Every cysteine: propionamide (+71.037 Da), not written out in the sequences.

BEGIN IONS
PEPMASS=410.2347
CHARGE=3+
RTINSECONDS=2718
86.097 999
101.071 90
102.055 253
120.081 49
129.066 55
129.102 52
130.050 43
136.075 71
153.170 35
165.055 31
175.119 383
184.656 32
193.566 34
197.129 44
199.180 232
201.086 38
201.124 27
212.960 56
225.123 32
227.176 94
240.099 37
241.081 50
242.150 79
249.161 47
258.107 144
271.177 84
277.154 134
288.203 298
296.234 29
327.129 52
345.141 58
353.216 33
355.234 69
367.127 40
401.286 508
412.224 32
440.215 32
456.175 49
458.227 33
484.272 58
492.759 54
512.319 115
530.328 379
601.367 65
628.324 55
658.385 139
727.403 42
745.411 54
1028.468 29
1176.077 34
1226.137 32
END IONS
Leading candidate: IIQESGAEILR
Posterior probability: 0.99
Chemical formula: C53H93N15O18 | Protein: Aspartate dehydrogenase domain-containing protein (ASPDH, A0AAA9RUK0) | Organism: Bos taurus
Annotation: 86.097 [imm. L/I] | 401.286 [y3] | 175.119 [y1] | 530.328 [y4] | 288.203 [y2] | 102.055 [imm. E] | 199.180 [a2] | 258.107 [QE internal] | 658.385 [y6] | 512.319 [y4-H2O] | 227.176 [b2] | 101.071 [imm. Q] | 271.177 [y2-NH3] | 242.150 [IQ internal] | 355.234 [b3] | 601.367 [y5] | 345.141 [QES internal] | 484.272 [b4] | 628.324 [b6] | 129.066 [GA internal] | 492.759 [y9-H2O 2+] | 745.411 [y7] | 327.129 [QES-H2O internal] | 727.403 [y7-H2O] | 201.086 [AE internal] | 240.099 [QE-H2O internal] | 458.227 [IQES internal]

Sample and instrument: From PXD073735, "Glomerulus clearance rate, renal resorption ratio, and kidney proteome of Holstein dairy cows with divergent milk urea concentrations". The sample is from Bos taurus. Conditions of this sample: strain: German Holstein; material: kidney cortex and medulla; medium: total mixed ration, 15% crude protein. Protein cleavage by trypsin. Spectra from Q Exactive HF.